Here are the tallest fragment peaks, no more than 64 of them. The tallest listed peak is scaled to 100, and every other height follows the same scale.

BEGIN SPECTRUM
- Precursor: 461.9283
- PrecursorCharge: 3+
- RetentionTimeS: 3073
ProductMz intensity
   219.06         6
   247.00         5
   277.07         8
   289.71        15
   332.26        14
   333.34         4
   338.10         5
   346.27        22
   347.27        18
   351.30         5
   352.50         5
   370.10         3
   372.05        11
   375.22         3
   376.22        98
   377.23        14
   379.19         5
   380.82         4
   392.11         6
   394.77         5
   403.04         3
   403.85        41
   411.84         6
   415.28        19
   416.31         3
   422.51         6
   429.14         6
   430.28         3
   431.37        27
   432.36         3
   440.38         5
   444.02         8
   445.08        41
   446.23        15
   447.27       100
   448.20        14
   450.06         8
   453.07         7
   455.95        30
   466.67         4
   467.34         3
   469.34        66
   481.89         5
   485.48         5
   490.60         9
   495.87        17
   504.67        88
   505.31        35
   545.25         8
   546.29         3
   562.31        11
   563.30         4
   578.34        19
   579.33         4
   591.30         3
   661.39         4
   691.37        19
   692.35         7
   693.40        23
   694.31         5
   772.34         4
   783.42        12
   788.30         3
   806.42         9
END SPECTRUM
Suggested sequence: GK(tmt)FEDMAK(tmt)
Conf.: firm, 99%
Close rivals: none found
Modified residues: a TMT 6/10/11-plex tag on K2 and a TMT 6/10/11-plex tag on K8
Monoisotopic mass: 1382.7634 Da
Bonds covered: 6 of 7
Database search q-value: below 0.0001
Order not shown by the fragments: G1-K2
Fragment matches:
mz,ion
289.71,y3++
346.27,b4++
376.22,y1
377.23,y1 isotope
403.85,b5++
411.84,y5++
415.28,b2
416.31,b2 isotope
447.27,y2
448.20,y2 isotope
455.95,prec-H2O+++
469.34,b6++
495.87,b7-H2O++
504.67,b7++
545.25,b3-NH3
546.29,b3-NH3 isotope
562.31,b3
563.30,b3 isotope
578.34,y3
579.33,y3 isotope
691.37,b4
692.35,b4 isotope
693.40,y4
694.31,y4 isotope
806.42,b5

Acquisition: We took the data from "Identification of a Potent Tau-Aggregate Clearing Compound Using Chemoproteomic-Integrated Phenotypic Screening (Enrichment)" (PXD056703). Sampled organism(s): Homo sapiens. Digestion was done with trypsin. These are CID spectra acquired on Orbitrap Fusion Lumos. Fragments were measured at unit resolution, so match them within 0.5 m/z.